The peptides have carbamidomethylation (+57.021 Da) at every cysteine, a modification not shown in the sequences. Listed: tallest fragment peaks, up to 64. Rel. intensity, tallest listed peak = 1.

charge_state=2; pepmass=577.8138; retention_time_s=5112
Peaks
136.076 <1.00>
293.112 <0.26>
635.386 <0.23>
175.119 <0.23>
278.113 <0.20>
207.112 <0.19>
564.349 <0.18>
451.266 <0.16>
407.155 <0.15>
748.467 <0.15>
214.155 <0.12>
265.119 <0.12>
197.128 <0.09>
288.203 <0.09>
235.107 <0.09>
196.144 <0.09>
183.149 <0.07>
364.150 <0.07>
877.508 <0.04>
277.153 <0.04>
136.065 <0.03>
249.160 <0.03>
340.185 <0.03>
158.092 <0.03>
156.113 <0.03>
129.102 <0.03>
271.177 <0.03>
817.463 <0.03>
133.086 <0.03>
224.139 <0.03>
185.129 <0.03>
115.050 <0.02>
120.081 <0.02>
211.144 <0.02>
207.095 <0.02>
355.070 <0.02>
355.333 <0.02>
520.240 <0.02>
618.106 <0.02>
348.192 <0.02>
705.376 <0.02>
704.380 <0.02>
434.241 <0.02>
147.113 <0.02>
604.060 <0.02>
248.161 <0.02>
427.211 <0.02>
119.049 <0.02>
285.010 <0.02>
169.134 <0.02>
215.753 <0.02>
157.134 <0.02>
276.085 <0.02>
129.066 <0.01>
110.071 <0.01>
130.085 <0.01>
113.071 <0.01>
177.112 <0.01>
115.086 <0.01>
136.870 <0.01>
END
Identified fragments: 175.12 [y1] | 288.20 [y2] | 451.27 [y3] | 564.35 [y4] | 635.39 [y5] | 748.47 [y6] | 877.51 [y7] | 115.05 [b1] | 278.11 [b2] | 407.16 [b3] | 520.24 [b4] | 158.09 [y1-NH3] | 271.18 [y2-NH3] | 434.24 [y3-NH3] | 157.13 [internal LA-CO] | 185.13 [internal LA] | 249.16 [internal LY-CO] | 265.12 [internal YE-CO] | 277.15 [internal LY] | 293.11 [internal YE] | 348.19 [internal ALY] | 136.08 [Y immonium]
Match: (+43.01)-AYELALYLR, good
PTMs: carbamylation on the N-terminus | Elemental formula: C54H83N13O15 | Precursor error: -0.1 ppm | Intensity explained: 69% | Bonds covered: 8 of 8 | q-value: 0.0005 | Protein: Isoform IIb of Profilin-2 (PFN2, P35080-2) | Species: Homo sapiens

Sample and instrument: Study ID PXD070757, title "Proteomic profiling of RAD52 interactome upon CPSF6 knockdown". The sample derives from Homo sapiens. Recorded for this sample: strain: HEK293T; material: cells; genotype: control shRNA; treatment: RAD52-FLAG bait; extract: anti-FLAG immunoprecipitation. The peptides come from proteins digested with trypsin. Fragmentation was carried out by HCD, with Q Exactive as the instrument.